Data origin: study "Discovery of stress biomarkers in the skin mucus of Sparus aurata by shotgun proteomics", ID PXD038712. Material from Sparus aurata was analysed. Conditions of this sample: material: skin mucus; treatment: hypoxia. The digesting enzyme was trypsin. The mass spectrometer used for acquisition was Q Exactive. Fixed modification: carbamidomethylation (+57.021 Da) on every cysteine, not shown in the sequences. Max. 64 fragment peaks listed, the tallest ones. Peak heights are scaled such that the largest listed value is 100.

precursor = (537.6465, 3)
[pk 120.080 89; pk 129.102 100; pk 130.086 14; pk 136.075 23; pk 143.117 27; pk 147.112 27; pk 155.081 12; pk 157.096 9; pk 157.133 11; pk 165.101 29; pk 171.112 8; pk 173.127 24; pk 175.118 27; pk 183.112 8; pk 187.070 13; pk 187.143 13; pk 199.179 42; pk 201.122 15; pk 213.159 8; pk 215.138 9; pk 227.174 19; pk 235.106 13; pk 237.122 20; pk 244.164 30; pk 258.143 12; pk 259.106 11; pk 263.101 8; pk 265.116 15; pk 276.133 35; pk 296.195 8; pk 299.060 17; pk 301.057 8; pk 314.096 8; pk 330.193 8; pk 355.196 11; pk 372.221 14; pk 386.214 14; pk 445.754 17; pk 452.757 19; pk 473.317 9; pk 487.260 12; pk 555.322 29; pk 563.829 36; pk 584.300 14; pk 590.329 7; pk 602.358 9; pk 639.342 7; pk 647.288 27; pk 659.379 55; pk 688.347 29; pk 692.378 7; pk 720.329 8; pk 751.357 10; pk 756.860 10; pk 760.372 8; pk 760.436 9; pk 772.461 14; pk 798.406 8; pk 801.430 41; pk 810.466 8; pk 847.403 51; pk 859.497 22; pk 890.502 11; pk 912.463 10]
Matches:
- VKGEAPGLSIGEVAKR - 99%
Monoisotopic mass: 1609.9152 Da
Mass error: +1.6 ppm
Explained intensity: 18%
Backbone bonds with an ion: 9 of 15
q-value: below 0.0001
Protein: High mobility group-T protein-like (LOC115594324, A0A671YGC2)
Location: 112-127
Order taken from the database: V1-K2, G3-A5, P6-G7, V13-K15
Identified fragments: {"y1": 175.12, "y6^2": 330.19, "y4": 473.32, "y11-NH3^2": 555.32, "y11^2": 563.83, "y5": 602.36, "b7": 639.34, "y6": 659.38, "y14^2": 692.38, "y7": 772.46, "y8": 859.50}